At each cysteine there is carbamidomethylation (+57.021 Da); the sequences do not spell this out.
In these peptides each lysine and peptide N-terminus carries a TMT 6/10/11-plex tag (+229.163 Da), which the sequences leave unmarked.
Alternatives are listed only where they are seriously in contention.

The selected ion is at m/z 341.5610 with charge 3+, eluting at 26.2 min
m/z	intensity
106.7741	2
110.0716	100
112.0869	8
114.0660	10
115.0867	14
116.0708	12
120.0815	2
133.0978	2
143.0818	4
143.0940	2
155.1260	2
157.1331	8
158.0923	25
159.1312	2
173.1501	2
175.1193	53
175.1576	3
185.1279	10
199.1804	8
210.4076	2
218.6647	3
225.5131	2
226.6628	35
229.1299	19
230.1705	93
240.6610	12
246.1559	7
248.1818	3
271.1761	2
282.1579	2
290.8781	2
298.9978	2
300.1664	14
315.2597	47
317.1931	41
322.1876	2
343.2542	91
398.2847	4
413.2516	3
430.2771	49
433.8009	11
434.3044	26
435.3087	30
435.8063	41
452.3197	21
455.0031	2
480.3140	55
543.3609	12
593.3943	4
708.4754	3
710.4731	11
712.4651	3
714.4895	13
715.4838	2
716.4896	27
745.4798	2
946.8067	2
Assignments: y1 +R at 175.1193; y2 +A at 246.1559; y3 +A at 317.1931; y4 +L at 430.2771; y5 +L at 543.3609; b1 +I at 343.2542; b2 +H at 480.3140; b2++ at 240.6610; b3 +L at 593.3943; y1-NH3 at 158.0923; y2-NH3 at 229.1299; y3-NH3 at 300.1664; y4-NH3 at 413.2516; a1 at 315.2597; a2 at 452.3197; AA-CO internal at 115.0867; AA internal at 143.0818; LA-CO internal at 157.1331; LA internal at 185.1279; imm. H at 110.0716; imm. R-NH3 at 112.0869; tag ion at 230.1705
Assignment: IHLLAAR
Posterior probability: 99%
Could also be: nothing close
Modified residues: only the fixed ones
Error: +1.2 ppm
Explained intensity: 71%
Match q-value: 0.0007
From protein: Extended synaptotagmin-1 (ESYT1, Q9BSJ8)
Location: 333-339
Organism: Homo sapiens
Observed mass: 1021.661 Da
Order not shown by the fragments: none

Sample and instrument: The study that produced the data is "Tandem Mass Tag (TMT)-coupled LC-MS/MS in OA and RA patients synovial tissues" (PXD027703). Species of origin: Homo sapiens. Sample conditions: run type: fraction series; material: synovial tissue; mixed groups: rheumatoid arthritis pools and osteoarthritis pools; extract: high pH reversed-phase peptide fraction. Proteins were subjected to digestion with trypsin. The mass spectrometer used was Q Exactive, with HCD as the fragmentation method.